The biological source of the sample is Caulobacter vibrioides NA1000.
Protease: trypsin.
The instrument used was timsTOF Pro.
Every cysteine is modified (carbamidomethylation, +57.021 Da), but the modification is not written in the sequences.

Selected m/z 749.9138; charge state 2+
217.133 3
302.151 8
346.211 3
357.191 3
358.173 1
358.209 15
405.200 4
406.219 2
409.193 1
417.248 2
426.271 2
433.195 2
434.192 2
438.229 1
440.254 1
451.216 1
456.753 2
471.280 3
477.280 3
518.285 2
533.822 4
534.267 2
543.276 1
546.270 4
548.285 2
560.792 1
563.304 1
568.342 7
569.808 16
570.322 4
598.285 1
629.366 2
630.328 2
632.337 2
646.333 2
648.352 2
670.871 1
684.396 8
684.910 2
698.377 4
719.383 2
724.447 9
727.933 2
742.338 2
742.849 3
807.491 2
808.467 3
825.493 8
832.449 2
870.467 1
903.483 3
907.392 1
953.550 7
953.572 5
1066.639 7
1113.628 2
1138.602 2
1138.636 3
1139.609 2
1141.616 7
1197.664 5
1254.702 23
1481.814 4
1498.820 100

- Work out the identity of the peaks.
  358.21 [y4] | 568.34 [y6 +PL] | 724.45 [y7 +R] | 825.49 [y8 +T] | 953.55 [y9 +Q] | 477.28 [y9 2+] | 1066.64 [y10 +I] | 533.82 [y10 2+] | 1197.66 [y11 +M] | 1254.70 [y12 +G] | 684.40 [y13 2+ +I] | 302.15 [b3 +MIG] | 433.20 [b4 +M] | 546.27 [b5 +I] | 1141.62 [b10] | 648.35 [b12 2+ +PG] | 807.49 [y8-H2O] | 808.47 [y8-NH3] | 217.13 [a2] | 405.20 [a4] | 518.29 [a5] | 1113.63 [a10] | 1498.82 [p]

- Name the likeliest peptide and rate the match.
  MIGMIQTRPLPGGK - very strong
Likely interfering peptide: AAGTPSLASLSQAGAAK, charge 2, m/z 750.90; its peaks: 346.21 [y4] | 417.25 [y5] | 632.34 [y7] | 832.45 [y9] | 903.48 [y10]